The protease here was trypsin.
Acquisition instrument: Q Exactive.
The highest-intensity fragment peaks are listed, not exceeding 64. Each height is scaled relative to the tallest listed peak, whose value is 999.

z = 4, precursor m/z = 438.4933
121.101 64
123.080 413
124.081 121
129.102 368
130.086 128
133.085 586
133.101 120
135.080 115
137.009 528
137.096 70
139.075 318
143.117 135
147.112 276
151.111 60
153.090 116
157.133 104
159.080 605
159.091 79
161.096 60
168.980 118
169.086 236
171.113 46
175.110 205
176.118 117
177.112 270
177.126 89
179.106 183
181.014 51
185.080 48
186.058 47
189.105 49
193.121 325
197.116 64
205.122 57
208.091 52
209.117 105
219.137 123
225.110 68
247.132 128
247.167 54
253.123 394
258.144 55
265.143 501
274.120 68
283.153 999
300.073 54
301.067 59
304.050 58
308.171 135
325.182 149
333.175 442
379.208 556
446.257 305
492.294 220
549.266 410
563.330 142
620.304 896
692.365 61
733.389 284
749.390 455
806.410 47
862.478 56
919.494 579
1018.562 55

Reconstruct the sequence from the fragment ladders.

Since the precursor at m/z 438.4933 has charge 4+, its neutral mass is 1749.944 Da.

The y series is read from the C-terminus and starts from water plus a proton (19.018):
y1 147.112: +128.094 = K
y(n) 333.175: +186.063 = possibly W, or A + D, or E + G (order not shown)
y(n) 446.257: +113.082 = L/I
y(n) 549.266: +103.009 = C
y(n) 620.304: +71.038 = A
y(n) 733.389: +113.085 = L/I
End of the y ladder to MH+: 1017.56 = a gap that this step does not resolve

b ladder, read from the N-terminal end, beginning with a proton (1.007):
b2 171.113: +170.106 = possibly A + V, or G + L/I (order not shown)
b3 308.171: +137.058 = H
b4 379.208: +71.037 = A
b5 492.294: +113.086 = L/I
b6 563.330: +71.036 = A
b7 692.365: +129.035 = E
b8 749.390: +57.025 = G
b9 862.478: +113.088 = L/I
b10 919.494: +57.016 = G
b11 1018.562: +99.068 = V

Reading, N- to C-terminus: [170.106 Da]HALAEGLGVLACL[186.063 Da]K (unresolved stretches are given as masses). I and L are not distinguished.

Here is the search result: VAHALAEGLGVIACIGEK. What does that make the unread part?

VA weighs 170.106, for the gap of 170.106.
GE weighs 186.064, for the gap of 186.063.
Its calculated mass is 1749.945 Da, and the precursor gives 1749.944.

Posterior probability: 99%
Matched peaks:
ion	m/z
y1	147.112
y3	333.175
y4	446.257
y5	549.266
y6	620.304
y7	733.389
b2	171.113
b3	308.171
b4	379.208
b5	492.294
b6	563.330
b7	692.365
b8	749.390
b9	862.478
b10	919.494
b11	1018.562
y1-H2O	129.102
y1-NH3	130.086
y2-H2O	258.144
a2	143.117
CIG internal	274.120